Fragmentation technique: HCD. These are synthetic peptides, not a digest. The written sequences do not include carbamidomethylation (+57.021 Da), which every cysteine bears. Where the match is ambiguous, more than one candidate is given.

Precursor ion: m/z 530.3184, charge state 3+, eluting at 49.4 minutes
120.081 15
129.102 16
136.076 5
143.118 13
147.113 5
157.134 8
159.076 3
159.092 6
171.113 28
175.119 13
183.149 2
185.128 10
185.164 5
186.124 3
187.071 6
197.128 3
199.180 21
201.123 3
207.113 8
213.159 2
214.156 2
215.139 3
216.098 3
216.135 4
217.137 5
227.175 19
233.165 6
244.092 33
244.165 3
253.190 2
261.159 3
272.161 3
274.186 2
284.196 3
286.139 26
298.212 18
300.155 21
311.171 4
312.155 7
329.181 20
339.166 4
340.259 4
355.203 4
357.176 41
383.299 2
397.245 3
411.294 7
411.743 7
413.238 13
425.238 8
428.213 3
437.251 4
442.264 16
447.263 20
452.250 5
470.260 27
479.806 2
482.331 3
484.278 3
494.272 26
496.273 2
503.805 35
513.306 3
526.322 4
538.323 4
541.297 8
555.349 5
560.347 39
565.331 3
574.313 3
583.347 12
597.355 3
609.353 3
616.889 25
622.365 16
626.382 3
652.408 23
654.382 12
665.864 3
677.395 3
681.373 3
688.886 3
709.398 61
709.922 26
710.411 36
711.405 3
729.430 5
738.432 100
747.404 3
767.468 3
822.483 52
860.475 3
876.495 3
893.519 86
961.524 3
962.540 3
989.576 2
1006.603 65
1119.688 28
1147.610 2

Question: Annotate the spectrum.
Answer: 136.076: immonium Y | 143.118: a2 | 157.134: internal AL-CO | 159.076: internal DA-CO | 171.113: b2 | 175.119: y1 | 185.128: internal AL | 186.124: internal KG | 187.071: internal DA | 199.180: internal LL-CO | 201.123: internal IS | 216.135: internal SK | 227.175: internal LL | 244.092: internal GDA | 272.161: internal AIS | 274.186: y2 | 286.139: b3 | 298.212: internal ALL | 300.155: internal DAL | 329.181: a4 | 339.166: b4-H2O | 340.259: internal LLL | 355.203: y6++ | 357.176: b4 | 411.294: internal ALLL | 411.743: y7++ | 413.238: internal DALL | 437.251: y3 | 442.264: a5 | 447.263: y8++ | 452.250: b5-H2O | 470.260: b5 | 494.272: y4 | 503.805: y9++ | 555.349: a6 | 560.347: y10++ | 565.331: b6-H2O | 583.347: b6 | 616.889: y11++ | 622.365: y5 | 652.408: y12++ | 709.398: y6 | 709.922: y13++ | 729.430: y14-H2O++ | 738.432: y14++ | 767.468: b8 | 822.483: y7 | 876.495: y8-NH3 | 893.519: y8 | 989.576: y9-NH3 | 1006.603: y9 | 1119.688: y10

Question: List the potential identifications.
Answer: IGDALLLAISKGYVR - near certain

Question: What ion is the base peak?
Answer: m/z 738.432 = y14++; the last 14 residues (GDALLLAISKGYVR), charge 2+.

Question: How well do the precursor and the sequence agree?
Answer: We calculate m/z 530.3189, so the error is -0.9 ppm.

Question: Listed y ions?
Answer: y1, y2, y3, y4, y5, y6, y7, y8, y9, y10, y11, y12, y13 and y14.